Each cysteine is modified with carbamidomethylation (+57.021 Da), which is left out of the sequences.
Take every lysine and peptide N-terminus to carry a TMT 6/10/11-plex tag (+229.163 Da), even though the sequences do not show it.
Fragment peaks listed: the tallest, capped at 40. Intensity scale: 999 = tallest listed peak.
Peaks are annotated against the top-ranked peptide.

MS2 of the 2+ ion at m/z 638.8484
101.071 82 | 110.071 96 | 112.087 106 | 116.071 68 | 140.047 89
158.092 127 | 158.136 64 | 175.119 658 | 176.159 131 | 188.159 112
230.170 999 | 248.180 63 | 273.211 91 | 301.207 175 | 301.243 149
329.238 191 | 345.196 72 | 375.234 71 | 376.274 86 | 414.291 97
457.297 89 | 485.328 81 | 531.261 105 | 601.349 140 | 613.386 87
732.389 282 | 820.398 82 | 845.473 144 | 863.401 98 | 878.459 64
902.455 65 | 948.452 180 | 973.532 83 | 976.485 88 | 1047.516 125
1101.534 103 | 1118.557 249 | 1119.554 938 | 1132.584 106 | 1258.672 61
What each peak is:
ion	m/z
cleaved tag	230.17
y1	175.12
b5	732.39
b1	329.24
y8	948.45
a1	301.24
b6	845.47
b4	601.35
y1-NH3	158.09
Imm-R-NH3	112.09
b2	457.30
b7	973.53
Imm-Q	101.07
y7	820.40
Suggested sequence: VQGSMIQER
Estimated confidence: confident
Also possible: none close
PTMs: only the fixed ones | Formula: C50[13C]4H94N15[15N]O17S | Calculated mass: 1275.6808 Da | Explained intensity: 49% | Bond coverage: 7 of 8 | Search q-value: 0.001 | From protein: Uncharacterized protein (NEMVEDRAFT_v1g224436, A7TAB0) | Protein positions: 27-35 | Species: Nematostella vectensis | Observed mass: 1275.682 Da | Residues whose order the peaks leave open: G3-S4

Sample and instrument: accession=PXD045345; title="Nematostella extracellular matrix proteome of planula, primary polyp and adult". Taxonomy: Nematostella vectensis. Sample conditions: material: decellularized mesoglea (extracellular matrix). The proteins were cleaved with trypsin. Note that the instrument was Q Exactive.